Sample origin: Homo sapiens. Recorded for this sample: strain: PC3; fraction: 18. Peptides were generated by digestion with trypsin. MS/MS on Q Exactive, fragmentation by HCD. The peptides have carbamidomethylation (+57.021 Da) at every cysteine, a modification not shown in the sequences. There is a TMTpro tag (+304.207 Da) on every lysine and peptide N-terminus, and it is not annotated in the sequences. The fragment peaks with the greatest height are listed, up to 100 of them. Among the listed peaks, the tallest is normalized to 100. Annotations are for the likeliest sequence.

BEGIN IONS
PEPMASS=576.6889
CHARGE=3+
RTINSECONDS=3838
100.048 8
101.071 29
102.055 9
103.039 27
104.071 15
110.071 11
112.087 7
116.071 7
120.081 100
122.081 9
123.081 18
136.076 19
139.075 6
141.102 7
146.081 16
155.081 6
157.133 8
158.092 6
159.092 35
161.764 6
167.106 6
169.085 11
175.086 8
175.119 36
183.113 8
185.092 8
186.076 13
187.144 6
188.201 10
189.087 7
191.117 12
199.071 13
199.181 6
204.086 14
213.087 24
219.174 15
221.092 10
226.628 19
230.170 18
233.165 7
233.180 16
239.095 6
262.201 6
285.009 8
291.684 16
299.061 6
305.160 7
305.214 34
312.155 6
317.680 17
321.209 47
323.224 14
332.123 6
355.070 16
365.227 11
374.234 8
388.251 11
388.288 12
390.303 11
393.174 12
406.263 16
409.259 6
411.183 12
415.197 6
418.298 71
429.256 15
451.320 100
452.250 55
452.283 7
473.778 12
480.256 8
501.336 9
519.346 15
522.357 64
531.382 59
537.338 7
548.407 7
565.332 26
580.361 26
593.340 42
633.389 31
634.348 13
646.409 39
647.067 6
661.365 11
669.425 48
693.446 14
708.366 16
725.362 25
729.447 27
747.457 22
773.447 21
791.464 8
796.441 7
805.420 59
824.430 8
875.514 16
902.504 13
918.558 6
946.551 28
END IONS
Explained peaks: 101.071 immonium Q | 120.081 immonium F | 305.214 whole tag | 390.303 a_1 | 418.298 b_1 | 451.320 y_1 | 522.357 y_2 | 531.382 b_2 | 646.409 b_3 | 669.425 y_3 | 729.447 b_4-H2O | 747.457 b_4 | 875.514 b_5 | 918.558 a_6 | 946.551 b_6
Match: LIN[Deamidated]TQAIFAK (prob. 0.99)
PTMs: deamidation on N3
Formula: C68[13C]14H136N14[15N]4O21
Theoretical neutral mass: 1727.0479 Da
Mass error: -1.7 ppm
Share of listed intensity explained: 35%
Source protein: Deoxyhypusine synthase (DHPS, P49366)
Residues: 265-274